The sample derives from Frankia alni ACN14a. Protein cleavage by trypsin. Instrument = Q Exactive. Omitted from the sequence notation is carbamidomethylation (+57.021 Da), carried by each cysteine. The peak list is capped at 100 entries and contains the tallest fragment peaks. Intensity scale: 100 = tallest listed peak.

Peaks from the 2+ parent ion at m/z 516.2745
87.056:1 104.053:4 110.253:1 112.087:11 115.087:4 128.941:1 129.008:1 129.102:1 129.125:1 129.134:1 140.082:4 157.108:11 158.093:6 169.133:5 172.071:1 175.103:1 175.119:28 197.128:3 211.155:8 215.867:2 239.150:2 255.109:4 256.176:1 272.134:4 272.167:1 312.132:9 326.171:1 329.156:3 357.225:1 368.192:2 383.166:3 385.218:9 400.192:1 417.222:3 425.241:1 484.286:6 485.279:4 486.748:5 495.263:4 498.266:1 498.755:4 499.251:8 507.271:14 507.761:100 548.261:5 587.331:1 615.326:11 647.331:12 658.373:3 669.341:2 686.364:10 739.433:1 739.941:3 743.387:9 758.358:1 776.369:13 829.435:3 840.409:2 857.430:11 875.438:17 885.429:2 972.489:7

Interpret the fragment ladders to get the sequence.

Precursor m/z 516.2745 at 2+ works out to 1030.534 Da neutral mass.

y ladder from the C-terminus, baseline water + proton = 19.018:
y1 175.119: +156.101 = R
y 417.222: +242.103 = a gap (could be N + Q, in either order)
y 548.261: +131.039 = M
y 647.331: +99.070 = V
y 776.369: +129.038 = E
y 875.438: +99.069 = V
The whole peptide (MH+) lies 156.10 above the last y ion, matching R

In the b series, reading runs from the N-terminus and begins at a proton (1.007):
b2 256.176: +255.169 = a gap (could be R + V, in either order)
b3 385.218: +129.042 = E
b4 484.286: +99.068 = V
b5 615.326: +131.040 = M
b6 686.364: +71.038 = A
b7 743.387: +57.023 = G
b8 857.430: +114.043 = N
Last b ion to whole peptide (MH+, less water): 156.10 = R

The spectrum matches RVEVMAGNR, whose calculated mass is 1030.534 Da.

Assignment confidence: 0.99
Ion assignments:
| m/z | ion |
|---|---|
| 507.761 | prec-17^2+ |
| 175.119 | y1 |
| 875.438 | y8 |
| 507.271 | prec-18^2+ |
| 776.369 | y7 |
| 647.331 | y6 |
| 615.326 | b5 |
| 157.108 | y1-18 |
| 112.087 | Imm-R-17 |
| 857.430 | b8 |
| 686.364 | b6 |
| 385.218 | b3 |
| 743.387 | b7 |
| 158.093 | y1-17 |
| 484.286 | b4 |
| 548.261 | y5 |
| 272.134 | y2-17 |
| 104.053 | Imm-M |
| 417.222 | y4 |
| 329.156 | y3-17 |
| 829.435 | a8 |
| 658.373 | a6 |
| 368.192 | b3-17 |
| 669.341 | b6-17 |
| 840.409 | b8-17 |
| 239.150 | b2-17 |
| 400.192 | y4-17 |
| 587.331 | a5 |
| 87.056 | Imm-N |
| 357.225 | a3 |
| 758.358 | y7-18 |
| 172.071 | int. GN |
| 256.176 | b2 |